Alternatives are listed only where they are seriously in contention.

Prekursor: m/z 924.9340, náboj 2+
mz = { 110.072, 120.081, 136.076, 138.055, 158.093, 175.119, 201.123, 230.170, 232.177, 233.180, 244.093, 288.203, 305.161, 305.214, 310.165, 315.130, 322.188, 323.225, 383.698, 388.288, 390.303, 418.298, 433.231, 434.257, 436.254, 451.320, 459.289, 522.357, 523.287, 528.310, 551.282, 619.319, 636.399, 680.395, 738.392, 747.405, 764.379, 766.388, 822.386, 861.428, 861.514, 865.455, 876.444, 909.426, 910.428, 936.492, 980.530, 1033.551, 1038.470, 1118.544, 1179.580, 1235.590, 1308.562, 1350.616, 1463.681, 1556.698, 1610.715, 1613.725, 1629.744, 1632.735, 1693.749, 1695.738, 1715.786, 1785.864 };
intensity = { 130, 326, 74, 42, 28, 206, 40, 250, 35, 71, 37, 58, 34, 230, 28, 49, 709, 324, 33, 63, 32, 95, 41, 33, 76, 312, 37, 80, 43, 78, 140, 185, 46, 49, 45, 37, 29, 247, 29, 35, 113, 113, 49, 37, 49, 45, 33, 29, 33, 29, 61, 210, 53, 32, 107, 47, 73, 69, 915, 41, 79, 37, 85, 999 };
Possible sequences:
1) [+304.2071]-MDM[+15.9949]LENQVMDFR (high, 99%)
Mods: a TMTpro tag on the N-terminus and oxidation on M3
Chemical formula: C71[13C]7H126N18[15N]2O25S3
Calculated monoisotopic mass: 1847.8541 Da
Precursor mass error: -0.3 ppm
Matched intensity: 27%
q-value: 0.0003
Protein's organism: Python bivittatus
Labelled peaks: 120.081 [imm(F)], 158.093 [y1-NH3], 175.119 [y1], 305.161 [y2-NH3], 305.214 [cleaved tag], 322.188 [y2], 436.254 [b1], 523.287 [a2], 551.282 [b2], 747.405 [b4-CH4SO], 876.444 [b5-CH4SO], 909.426 [y7], 1038.470 [y8], 1118.544 [b7-CH4SO], 1463.681 [b10-CH4SO]

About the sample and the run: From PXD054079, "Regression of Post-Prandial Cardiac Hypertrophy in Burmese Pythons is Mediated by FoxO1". Origin (species): Python bivittatus. Experimental condition: material: heart ventricle tissue; mixed: pooled feeding timepoints (TMT multiplex). Proteolytic enzyme: trypsin. Data were collected on Q Exactive HF-X. Multiply charged fragments may be listed at their singly charged m/z, since the data were charge-deconvoluted.